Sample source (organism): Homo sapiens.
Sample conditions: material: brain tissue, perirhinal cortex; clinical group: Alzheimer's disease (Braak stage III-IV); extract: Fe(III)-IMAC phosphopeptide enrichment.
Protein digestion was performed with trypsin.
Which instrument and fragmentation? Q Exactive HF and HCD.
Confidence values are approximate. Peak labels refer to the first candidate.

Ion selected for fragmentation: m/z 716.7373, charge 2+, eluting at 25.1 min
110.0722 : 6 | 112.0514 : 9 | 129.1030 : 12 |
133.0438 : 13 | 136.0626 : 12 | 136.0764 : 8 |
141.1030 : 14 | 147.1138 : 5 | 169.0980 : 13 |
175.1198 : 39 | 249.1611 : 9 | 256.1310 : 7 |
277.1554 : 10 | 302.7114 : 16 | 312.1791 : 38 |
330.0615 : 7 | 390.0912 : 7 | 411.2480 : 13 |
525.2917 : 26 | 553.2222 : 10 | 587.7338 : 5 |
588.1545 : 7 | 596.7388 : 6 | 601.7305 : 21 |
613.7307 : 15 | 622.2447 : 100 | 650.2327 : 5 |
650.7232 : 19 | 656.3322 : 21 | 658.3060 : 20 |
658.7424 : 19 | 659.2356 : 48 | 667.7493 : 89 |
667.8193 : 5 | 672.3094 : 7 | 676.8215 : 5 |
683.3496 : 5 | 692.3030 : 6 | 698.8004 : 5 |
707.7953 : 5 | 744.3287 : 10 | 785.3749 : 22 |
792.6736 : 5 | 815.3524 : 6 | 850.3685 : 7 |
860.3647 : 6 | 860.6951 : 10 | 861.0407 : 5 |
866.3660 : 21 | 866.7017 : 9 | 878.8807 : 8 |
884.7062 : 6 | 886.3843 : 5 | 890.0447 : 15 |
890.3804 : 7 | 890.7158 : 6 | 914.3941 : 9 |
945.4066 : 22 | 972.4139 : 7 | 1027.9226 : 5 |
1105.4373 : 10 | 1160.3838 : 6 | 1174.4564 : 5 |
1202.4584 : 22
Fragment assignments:
175.1198 y1
312.1791 y2
411.2480 y3
525.2917 y4
656.3322 y5
785.3749 y6
945.4066 y7
1105.4373 y8
553.2222 y8^2
1174.4564 y9-H3PO4
587.7338 y9-H3PO4^2
390.0912 b3-H3PO4
1160.3838 b9-H3PO4
133.0438 a1
667.7493 p-H3PO4^2
110.0722 imm H
Peptide: C[Carbamidomethyl]S[Phospho]C[Carbamidomethyl]C[Carbamidomethyl]EMNVHR, high, 99%
Monoisotopic mass: 1431.4553 Da; Share of listed intensity explained: 36%; Bond coverage: 8 of 9; From protein: Protein kinase C gamma type (PRKCG, P05129); Residues: 131-140; Organism: Homo sapiens